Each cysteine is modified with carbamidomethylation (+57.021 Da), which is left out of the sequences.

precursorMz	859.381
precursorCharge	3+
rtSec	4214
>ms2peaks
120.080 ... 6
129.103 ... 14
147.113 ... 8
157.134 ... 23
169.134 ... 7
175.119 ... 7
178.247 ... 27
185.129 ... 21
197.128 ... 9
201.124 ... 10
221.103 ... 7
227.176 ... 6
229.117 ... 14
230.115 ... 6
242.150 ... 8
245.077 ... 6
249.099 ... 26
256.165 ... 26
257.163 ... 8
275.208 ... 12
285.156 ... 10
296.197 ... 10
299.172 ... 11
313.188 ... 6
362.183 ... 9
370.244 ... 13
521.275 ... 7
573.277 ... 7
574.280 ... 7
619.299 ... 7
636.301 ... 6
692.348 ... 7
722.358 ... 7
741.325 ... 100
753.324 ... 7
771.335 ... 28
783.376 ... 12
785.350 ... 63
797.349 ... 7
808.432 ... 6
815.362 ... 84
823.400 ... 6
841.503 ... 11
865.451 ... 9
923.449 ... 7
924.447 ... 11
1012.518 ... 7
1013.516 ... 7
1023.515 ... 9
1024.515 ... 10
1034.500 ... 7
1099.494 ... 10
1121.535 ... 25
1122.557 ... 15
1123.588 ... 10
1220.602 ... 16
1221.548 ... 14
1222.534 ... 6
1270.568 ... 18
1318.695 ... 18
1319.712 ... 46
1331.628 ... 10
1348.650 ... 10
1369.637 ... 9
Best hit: IDETQANFCQVGNGCVFDMDKK
Confidence in the match: probable, 90%
Modifications: only the fixed ones | Molecular formula: C107H166N30O38S3 | Monoisotopic mass: 2575.1141 Da | From protein: Global transcriptional regulator CodY (codY, Q2RJP4) | Residues: 86-107 | Protein's organism: Moorella thermoacetica
Peaks accounted for:
y(11): 1270.57
y(1)-H2O: 129.10
b(2): 229.12
y(6): 783.38
y(2): 275.21
y(9): 1099.49
a(2): 201.12
y(12): 1369.64
y(1): 147.11
y(4): 521.28
imm F: 120.08
y(5): 636.30

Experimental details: Species sampled: Moorella thermoacetica ATCC 39073. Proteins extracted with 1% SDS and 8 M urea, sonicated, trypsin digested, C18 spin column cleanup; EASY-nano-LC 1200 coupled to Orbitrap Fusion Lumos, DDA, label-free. Experimental condition: strain: ATCC 39073. The digesting enzyme was trypsin. Recorded with HCD fragmentation (instrument: Orbitrap Fusion Lumos).